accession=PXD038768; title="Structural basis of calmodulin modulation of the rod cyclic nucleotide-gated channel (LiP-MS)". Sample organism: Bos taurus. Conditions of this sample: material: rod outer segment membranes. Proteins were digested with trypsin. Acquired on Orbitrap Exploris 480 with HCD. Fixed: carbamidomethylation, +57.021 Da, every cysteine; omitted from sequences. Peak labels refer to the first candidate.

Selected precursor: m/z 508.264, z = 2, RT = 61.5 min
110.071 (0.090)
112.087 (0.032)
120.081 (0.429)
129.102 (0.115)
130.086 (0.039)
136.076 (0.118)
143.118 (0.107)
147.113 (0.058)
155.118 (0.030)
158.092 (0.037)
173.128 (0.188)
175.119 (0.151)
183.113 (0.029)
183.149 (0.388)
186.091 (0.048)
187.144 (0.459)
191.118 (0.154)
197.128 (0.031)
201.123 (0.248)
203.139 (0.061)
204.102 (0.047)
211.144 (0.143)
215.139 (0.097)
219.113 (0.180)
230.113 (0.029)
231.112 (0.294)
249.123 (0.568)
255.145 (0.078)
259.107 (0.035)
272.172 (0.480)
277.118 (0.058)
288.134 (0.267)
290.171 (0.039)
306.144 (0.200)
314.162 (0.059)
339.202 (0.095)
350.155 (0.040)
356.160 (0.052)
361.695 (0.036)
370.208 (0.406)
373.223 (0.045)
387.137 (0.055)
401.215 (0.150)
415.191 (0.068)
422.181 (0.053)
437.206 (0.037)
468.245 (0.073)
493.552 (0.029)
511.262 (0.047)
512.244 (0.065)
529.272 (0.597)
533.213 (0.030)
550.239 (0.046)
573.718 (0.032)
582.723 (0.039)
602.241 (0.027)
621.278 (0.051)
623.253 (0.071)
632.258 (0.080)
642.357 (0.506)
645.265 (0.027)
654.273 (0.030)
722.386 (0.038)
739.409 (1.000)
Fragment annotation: 175.12 -> y1 | 272.17 -> y2 | 401.22 -> y3 | 529.27 -> y4 | 642.36 -> y5 | 739.41 -> y6 | 370.21 -> y6++ | 277.12 -> b2 | 158.09 -> y1-NH3 | 255.15 -> y2-NH3 | 511.26 -> y4-H2O | 512.24 -> y4-NH3 | 722.39 -> y6-NH3 | 361.70 -> y6-NH3++ | 259.11 -> b2-H2O | 356.16 -> b3-H2O | 249.12 -> a2 | 183.15 -> PL-CO internal | 211.14 -> PL internal | 339.20 -> PLQ internal | 468.25 -> PLQE internal | 112.09 -> R-NH3 immonium | 120.08 -> F immonium
Possible peptides:
- EFPLQEPR 99%
Modifications: none
Chemical formula: C46H70N12O14
Theoretical neutral mass: 1014.5134 Da
Bond coverage: 6 of 7
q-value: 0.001
Protein: Regulator of G-protein signaling 9-binding protein (RGS9BP, Q8MJG0)
Location: 102-109
Protein's organism: Bos taurus
Termini: one end was not made by the enzyme